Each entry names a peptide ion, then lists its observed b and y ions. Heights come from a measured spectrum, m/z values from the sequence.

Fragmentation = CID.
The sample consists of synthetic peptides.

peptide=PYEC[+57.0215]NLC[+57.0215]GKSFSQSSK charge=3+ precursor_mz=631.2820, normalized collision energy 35
234.145 3 y(2)
261.123 7 b(2)
321.177 2 y(3)
390.166 5 b(3)
449.235 1 y(4)
478.246 4 y(9)^2
536.267 6 y(5)
550.197 3 b(4)
558.261 7 y(10)^2
605.255 4 b(10)^2
614.803 6 y(11)^2
664.240 3 b(5)
671.825 9 y(12)^2
678.789 2 b(11)^2
683.336 6 y(6)
751.840 32 y(13)^2
770.368 16 y(7)
777.324 4 b(6)
786.334 1 b(13)^2
816.361 100 y(14)^2
873.367 2 b(15)^2
898.463 62 y(8)
937.354 2 b(7)
955.484 5 y(9)
1115.515 3 y(10)
1122.471 1 b(9)

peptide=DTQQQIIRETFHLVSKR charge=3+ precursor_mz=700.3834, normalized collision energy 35
303.214 3 y(2)
345.140 3 b(3)
370.232 23 y(6)^2
390.246 18 y(3)
443.767 5 y(7)^2
473.199 8 b(4)
489.314 74 y(4)
492.267 10 b(8)^2
494.290 21 y(8)^2
556.788 8 b(9)^2
558.812 3 y(9)^2
601.258 10 b(5)
602.398 92 y(5)
607.312 10 b(10)^2
636.862 28 y(10)^2
680.846 18 b(11)^2
693.404 18 y(11)^2
714.342 13 b(6)
739.457 64 y(6)
749.376 97 b(12)^2
805.918 79 b(13)^2
813.976 77 y(13)^2
827.426 13 b(7)
855.452 31 b(14)^2
878.005 100 y(14)^2
886.526 28 y(7)
898.968 5 b(15)^2
942.034 44 y(15)^2
963.016 59 b(16)^2
983.527 5 b(8)
987.573 5 y(8)
1112.569 10 b(9)
1116.616 5 y(9)
1213.617 10 b(10)
1360.686 21 b(11)

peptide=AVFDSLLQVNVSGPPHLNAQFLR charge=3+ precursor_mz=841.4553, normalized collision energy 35
433.208 2 b(4)
499.780 7 y(8)^2
520.240 2 b(5)
548.307 3 y(9)^2
596.833 100 y(10)^2
625.344 49 y(11)^2
633.324 8 b(6)
634.367 4 y(5)
668.860 29 y(12)^2
718.394 10 y(13)^2
746.408 13 b(7)
748.410 5 y(6)
775.415 41 y(14)^2
824.950 25 y(15)^2
861.494 1 y(7)
874.467 6 b(8)
888.979 49 y(16)^2
945.521 54 y(17)^2
973.535 12 b(9)
980.518 2 b(19)^2
998.553 2 y(8)
1002.063 13 y(18)^2
1044.547 1 b(20)^2
1045.579 12 y(19)^2
1087.578 3 b(10)
1095.606 2 y(9)
1103.092 13 y(20)^2
1118.081 1 b(21)^2
1174.624 2 b(22)^2
1176.627 18 y(21)^2
1186.647 9 b(11)
1273.679 10 b(12)
1330.700 12 b(13)

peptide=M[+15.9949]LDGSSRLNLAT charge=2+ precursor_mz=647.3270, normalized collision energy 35
261.127 2 b(2)
304.187 1 y(3)
376.154 2 b(3)
495.737 8 b(9)^2
517.267 2 y(10)^2
520.207 3 b(5)
531.314 23 y(5)
552.279 30 b(10)^2
573.809 13 y(11)^2
587.798 100 b(11)^2
607.239 5 b(6)
687.415 1 y(6)
763.340 4 b(7)
774.447 2 y(7)
861.479 2 y(8)
876.424 6 b(8)
918.500 3 y(9)
990.467 8 b(9)
1033.527 10 y(10)
1103.551 6 b(10)
1174.589 1 b(11)

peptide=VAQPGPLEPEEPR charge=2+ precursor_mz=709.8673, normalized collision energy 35
272.172 5 y(2)
299.171 7 b(3)
401.214 1 y(3)
453.246 2 b(5)
483.748 1 y(8)^2
560.785 100 y(10)^2
624.815 17 y(11)^2
627.310 27 y(5)
663.382 2 b(7)
756.352 3 y(6)
792.425 16 b(8)
966.489 9 y(8)
1023.511 2 y(9)
1120.563 53 y(10)
1147.563 5 b(11)

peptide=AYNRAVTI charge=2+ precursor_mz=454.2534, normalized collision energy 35
132.102 4 y(1)
233.150 65 y(2)
235.108 6 b(2)
332.218 3 y(3)
338.182 2 b(6)^2
388.706 30 b(7)^2
403.255 2 y(4)
418.735 2 y(7)^2
505.252 4 b(4)
559.356 2 y(5)
576.289 7 b(5)
673.399 17 y(6)
675.357 100 b(6)
776.405 38 b(7)

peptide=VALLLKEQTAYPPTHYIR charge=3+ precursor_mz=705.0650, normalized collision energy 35
284.197 4 b(3)
345.190 1 y(5)^2
384.255 1 b(7)^2
393.716 7 y(6)^2
397.281 6 b(4)
442.243 100 y(7)^2
448.284 1 b(8)^2
451.266 2 y(3)
498.808 3 b(9)^2
510.365 9 b(5)
523.775 13 y(8)^2
534.327 7 b(10)^2
559.293 7 y(9)^2
588.325 6 y(4)
609.817 4 y(10)^2
615.858 5 b(11)^2
638.460 3 b(6)
664.385 4 b(12)^2
673.846 5 y(11)^2
689.373 4 y(5)
738.367 6 y(12)^2
763.435 2 b(14)^2
767.503 2 b(7)
786.426 25 y(6)
802.415 11 y(13)^2
831.964 2 b(15)^2
858.957 15 y(14)^2
883.478 71 y(7)
895.561 5 b(8)
913.496 2 b(16)^2
915.499 11 y(15)^2
970.038 2 b(17)^2
972.041 12 y(16)^2
996.609 3 b(9)
1007.560 2 y(17)^2
1046.542 9 y(8)
1067.646 21 b(10)
1117.579 2 y(9)
1230.709 22 b(11)

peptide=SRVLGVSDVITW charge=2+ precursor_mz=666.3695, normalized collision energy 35
205.097 13 y(1)
244.140 2 b(2)
306.145 61 y(2)
306.695 7 b(6)^2
343.209 2 b(3)
350.211 1 b(7)^2
407.725 1 b(8)^2
419.229 10 y(3)
456.293 9 b(4)
457.259 6 b(9)^2
513.314 2 b(5)
513.801 7 b(10)^2
518.297 2 y(4)
564.325 49 b(11)^2
612.383 42 b(6)
622.854 5 y(11)^2
633.324 5 y(5)
699.415 4 b(7)
720.356 15 y(6)
814.442 7 b(8)
819.425 1 y(7)
876.446 4 y(8)
913.510 28 b(9)
989.530 2 y(9)
1026.594 100 b(10)
1088.599 1 y(10)
1127.642 43 b(11)

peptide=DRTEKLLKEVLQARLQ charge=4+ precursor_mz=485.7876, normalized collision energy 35
147.076 6 y(1)
187.095 2 b(3)^2
210.778 15 b(5)^3
244.153 7 y(4)^2
251.616 2 b(4)^2
260.160 11 y(2)
272.135 4 b(2)
308.182 9 y(5)^2
315.664 4 b(5)^2
328.866 4 b(8)^3
364.724 9 y(6)^2
372.206 26 b(6)^2
373.183 13 b(3)
399.915 9 y(10)^3
404.903 9 b(10)^3
414.259 11 y(7)^2
416.262 19 y(3)
428.748 30 b(7)^2
437.610 22 y(11)^3
442.598 67 b(11)^3
487.299 2 y(4)
492.795 6 b(8)^2
502.226 19 b(4)
508.963 4 b(13)^3
523.323 2 y(13)^3
542.827 24 y(9)^2
557.005 17 y(14)^3
557.317 19 b(9)^2
560.997 31 b(14)^3
598.691 80 b(15)^3
599.369 72 y(10)^2
606.851 59 b(10)^2
609.039 4 y(15)^3
615.357 100 y(5)
630.321 28 b(5)
655.911 26 y(11)^2
663.393 57 b(11)^2
727.422 7 b(12)^2
728.441 9 y(6)
743.405 6 b(6)
840.991 2 b(14)^2
856.489 4 b(7)

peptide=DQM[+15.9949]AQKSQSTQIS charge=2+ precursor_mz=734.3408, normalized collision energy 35
347.193 3 y(3)
391.128 3 b(3)
462.165 3 b(4)
535.272 5 y(5)
561.248 2 b(10)^2
590.224 7 b(5)
612.798 2 y(11)^2
625.278 33 b(11)^2
663.331 11 y(6)
676.827 2 y(12)^2
681.820 100 b(12)^2
718.319 6 b(6)
750.363 2 y(7)
805.351 4 b(7)
878.458 5 y(8)
933.409 15 b(8)
1006.516 3 y(9)
1020.441 7 b(9)
1077.553 2 y(10)
1121.489 10 b(10)
1249.548 2 b(11)

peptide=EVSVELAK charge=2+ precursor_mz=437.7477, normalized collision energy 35
147.113 5 y(1)
218.150 16 y(2)
229.118 4 b(2)
323.692 19 y(6)^2
331.234 16 y(3)
460.277 100 y(4)
559.345 7 y(5)
646.377 30 y(6)

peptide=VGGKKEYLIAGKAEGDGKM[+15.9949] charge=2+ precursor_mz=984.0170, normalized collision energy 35
342.214 3 b(4)
351.170 8 y(3)
466.197 1 y(4)
470.309 4 b(5)
523.218 7 y(5)
599.351 5 b(6)
652.261 3 y(6)
723.298 14 y(7)
762.414 11 b(7)
808.936 20 b(16)^2
813.414 3 y(15)^2
837.446 4 b(17)^2
851.393 4 y(8)
875.499 18 b(8)
877.461 2 y(16)^2
901.494 100 b(18)^2
905.972 8 y(17)^2
908.414 22 y(9)
934.483 4 y(18)^2
988.583 12 b(9)
1059.620 27 b(10)
1092.535 14 y(11)
1116.641 6 b(11)
1205.620 9 y(12)
1244.736 15 b(12)
1315.773 9 b(13)
1368.683 10 y(13)
1444.816 18 b(14)
1497.725 6 y(14)
1501.837 3 b(15)
1616.864 29 b(16)
1625.820 4 y(15)
1673.886 2 b(17)

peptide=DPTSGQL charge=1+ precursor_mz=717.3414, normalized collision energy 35
260.160 1 y(2)
314.135 8 b(3)
317.182 2 y(3)
401.167 9 b(4)
404.214 4 y(4)
458.188 11 b(5)
505.262 8 y(5)
586.247 100 b(6)
602.314 6 y(6)